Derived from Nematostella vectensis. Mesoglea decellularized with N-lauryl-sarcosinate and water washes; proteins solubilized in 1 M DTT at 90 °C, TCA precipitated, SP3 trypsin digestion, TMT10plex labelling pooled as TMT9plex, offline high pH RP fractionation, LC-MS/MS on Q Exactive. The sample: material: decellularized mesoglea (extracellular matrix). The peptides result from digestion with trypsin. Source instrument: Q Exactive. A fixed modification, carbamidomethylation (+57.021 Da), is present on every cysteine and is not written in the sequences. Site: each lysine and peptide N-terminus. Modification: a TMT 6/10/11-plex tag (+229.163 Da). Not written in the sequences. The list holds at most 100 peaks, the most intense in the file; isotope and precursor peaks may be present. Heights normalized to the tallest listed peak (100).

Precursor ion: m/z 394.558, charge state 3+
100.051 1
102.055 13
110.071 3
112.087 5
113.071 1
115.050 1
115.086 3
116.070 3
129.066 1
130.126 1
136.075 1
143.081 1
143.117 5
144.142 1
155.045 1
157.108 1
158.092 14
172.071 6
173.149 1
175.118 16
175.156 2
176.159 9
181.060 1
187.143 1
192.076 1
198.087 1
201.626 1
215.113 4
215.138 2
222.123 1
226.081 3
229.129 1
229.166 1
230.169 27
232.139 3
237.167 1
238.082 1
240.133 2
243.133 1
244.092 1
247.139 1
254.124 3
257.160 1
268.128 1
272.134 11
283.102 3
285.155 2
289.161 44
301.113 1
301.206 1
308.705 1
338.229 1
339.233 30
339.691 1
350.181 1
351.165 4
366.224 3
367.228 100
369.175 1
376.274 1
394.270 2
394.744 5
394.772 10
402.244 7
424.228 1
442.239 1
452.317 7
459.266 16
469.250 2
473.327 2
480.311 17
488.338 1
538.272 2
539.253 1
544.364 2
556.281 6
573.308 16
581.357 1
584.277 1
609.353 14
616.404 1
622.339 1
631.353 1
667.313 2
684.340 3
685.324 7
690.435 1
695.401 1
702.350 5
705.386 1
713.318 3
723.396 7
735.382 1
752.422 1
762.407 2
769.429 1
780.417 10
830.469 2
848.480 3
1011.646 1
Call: HIENGIGGR [very high, 99%]
PTMs: only the fixed ones | Molecular formula: C47[13C]4H85N16[15N]O15 | Intensity explained: 80% | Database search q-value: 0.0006 | Residues the ladder does not order: none
Peak labels: 367.228 (b1+) | 289.161 (y3+) | 339.233 (a1+) | 230.169 (whole tag) | 480.311 (b2+) | 459.266 (y5+) | 573.308 (y6+) | 175.118 (y1+) | 158.092 (y1-NH3+) | 609.353 (b3+) | 102.055 (imm E) | 272.134 (y3-NH3+) | 780.417 (b5+) | 452.317 (a2+) | 402.244 (y4+) | 685.324 (y7-NH3+) | 723.396 (b4+) | 556.281 (y6-NH3+) | 172.071 (int. NG) | 702.350 (y7+) | 112.087 (imm R-NH3) | 215.113 (y2-NH3+) | 283.102 (int. ENG-H2O) | 684.340 (y7-H2O+) | 232.139 (y2+) | 110.071 (imm H) | 226.081 (int. EN-H2O) | 285.155 (int. NGI) | 215.138 (int. IE-CO) | 762.407 (b5-H2O+) | 243.133 (int. IE) | 442.239 (y5-NH3+) | 301.113 (int. ENG) | 705.386 (b4-H2O+) | 695.401 (a4+) | 115.050 (int. GG) | 752.422 (a5+) | 244.092 (int. EN) | 157.108 (y1-H2O+) | 581.357 (a3+) | 201.626 (y4++)